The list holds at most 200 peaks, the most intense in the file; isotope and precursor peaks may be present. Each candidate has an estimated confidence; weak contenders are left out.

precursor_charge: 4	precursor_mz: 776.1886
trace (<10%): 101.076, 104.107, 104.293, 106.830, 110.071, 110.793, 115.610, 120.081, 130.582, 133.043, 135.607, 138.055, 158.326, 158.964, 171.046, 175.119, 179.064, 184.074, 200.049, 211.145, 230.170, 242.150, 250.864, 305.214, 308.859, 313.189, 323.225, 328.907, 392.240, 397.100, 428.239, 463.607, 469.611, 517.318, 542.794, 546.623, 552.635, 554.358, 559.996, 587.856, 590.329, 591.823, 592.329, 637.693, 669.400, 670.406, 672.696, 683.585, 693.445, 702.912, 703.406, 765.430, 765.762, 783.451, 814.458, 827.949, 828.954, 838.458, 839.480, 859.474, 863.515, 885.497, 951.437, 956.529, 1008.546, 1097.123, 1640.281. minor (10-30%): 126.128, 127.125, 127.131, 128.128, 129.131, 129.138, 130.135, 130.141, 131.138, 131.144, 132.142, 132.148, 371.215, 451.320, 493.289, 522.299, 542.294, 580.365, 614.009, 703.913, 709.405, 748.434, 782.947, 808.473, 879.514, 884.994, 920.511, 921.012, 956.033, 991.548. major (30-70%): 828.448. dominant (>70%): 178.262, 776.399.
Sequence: (+304.21)-QK(+304.21)LEETSAC(+57.02)LAAALQAVEEK(+304.21)
Est. probability: 99%
Modifications: a TMTpro tag on the N-terminus, a TMTpro tag on K2, carbamidomethylation on C9 and a TMTpro tag on K20 | Chemical formula: C116[13C]21H232N28[15N]6O43S | Backbone bonds with an ion: 13 of 19 | Protein match: Caskin-1 (Caskin1, Q6P9K8) | Organism: Mus musculus | Observed mass: 3100.725 Da
Interpreted peaks:
- b9²⁺, 828.448
- y1, 451.320
- b10²⁺, 884.994
- y3, 709.405
- b8²⁺, 748.434
- b12²⁺, 956.033
- y4, 808.473
- reporter, 126.128
- reporter, 128.128
- reporter, 131.138
- b11²⁺, 920.511
- reporter, 127.131
- reporter, 130.135
- reporter, 130.141
- reporter, 131.144
- reporter, 129.131
- reporter, 127.125
- reporter, 129.138
- y2, 580.365
- b13²⁺, 991.548
- reporter, 132.148
- reporter, 132.142
- y5, 879.514
- b7-H2O²⁺, 703.913
- b11²⁺ 13C, 921.012
- b10²⁺ 13C, 885.497
- b12²⁺ 13C, 956.529
- b4²⁺, 554.358
- tag ion, 305.214
- b6²⁺, 669.400
- int ALQ, 313.189
- b9²⁺ 13C, 828.954
- immonium C(cam), 133.043

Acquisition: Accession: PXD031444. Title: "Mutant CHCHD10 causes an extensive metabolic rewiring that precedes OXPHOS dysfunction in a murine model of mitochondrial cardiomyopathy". Sample from Mus musculus. Conditions of this sample: material: heart. Proteins were proteolysed with trypsin. Spectra from Orbitrap Fusion Lumos, fragmentation method HCD.